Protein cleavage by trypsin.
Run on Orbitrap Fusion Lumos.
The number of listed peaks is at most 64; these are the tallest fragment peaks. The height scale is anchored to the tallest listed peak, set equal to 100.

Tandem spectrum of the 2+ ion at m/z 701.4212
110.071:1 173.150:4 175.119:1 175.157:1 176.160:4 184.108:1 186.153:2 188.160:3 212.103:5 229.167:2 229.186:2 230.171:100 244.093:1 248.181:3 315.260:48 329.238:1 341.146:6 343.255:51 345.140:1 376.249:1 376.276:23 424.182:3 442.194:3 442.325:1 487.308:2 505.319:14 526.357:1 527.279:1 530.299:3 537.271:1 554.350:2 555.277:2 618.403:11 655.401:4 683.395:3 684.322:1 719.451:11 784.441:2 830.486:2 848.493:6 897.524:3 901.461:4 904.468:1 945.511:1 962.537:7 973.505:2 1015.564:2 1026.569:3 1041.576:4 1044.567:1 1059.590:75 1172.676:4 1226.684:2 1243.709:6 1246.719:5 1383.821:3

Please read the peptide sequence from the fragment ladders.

For the precursor at m/z 701.4212 in charge state 2+, the neutral mass is 1400.828 Da.

We read the y series from the C-terminus, starting from water plus a proton (19.018):
y1 376.276: +357.258 = K(+229.16)
y2 505.319: +129.043 = E
y3 618.403: +113.084 = L/I
y4 719.451: +101.048 = T
y5 848.493: +129.042 = E
y6 962.537: +114.044 = N
y7 1059.590: +97.053 = P
Mass difference, last y ion to MH+: 342.25 = L/I with the terminal +229.16

b ions in order from the N-terminus, measured from a proton (1.007):
b1 343.255: +342.248 = L/I with the terminal +229.16
b3 554.350: +211.095 = a gap, perhaps N + P
b4 683.395: +129.045 = E
b5 784.441: +101.046 = T
b6 897.524: +113.083 = L/I
b7 1026.569: +129.045 = E
Final b -> MH+ less water: 357.26 = K(+229.16)

Spectrum assigned to (tmt)-IPNETLEK(tmt) (calc. 1400.828 Da). Note that the steps do not separate L from I.

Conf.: secure
Peak labels: 230.171 (cleaved tag), 1059.590 (y7), 343.255 (b1), 315.260 (a1), 376.276 (y1), 505.319 (y2), 719.451 (y4), 618.403 (y3), 962.537 (y6), 848.493 (y5), 341.146 (int(PNE)), 212.103 (int(PN)), 655.401 (a4), 1041.576 (y7-H2O), 1026.569 (b7), 683.395 (b4), 897.524 (b6), 442.194 (int(PNET)), 530.299 (y7++), 784.441 (b5), 554.350 (b3), 555.277 (int(PNETL)), 830.486 (y5-H2O), 487.308 (y2-H2O), 684.322 (int(PNETLE)), 244.093 (int(NE)), 345.140 (int(NET)), 945.511 (y6-NH3), 184.108 (int(PN-CO)), 526.357 (a3)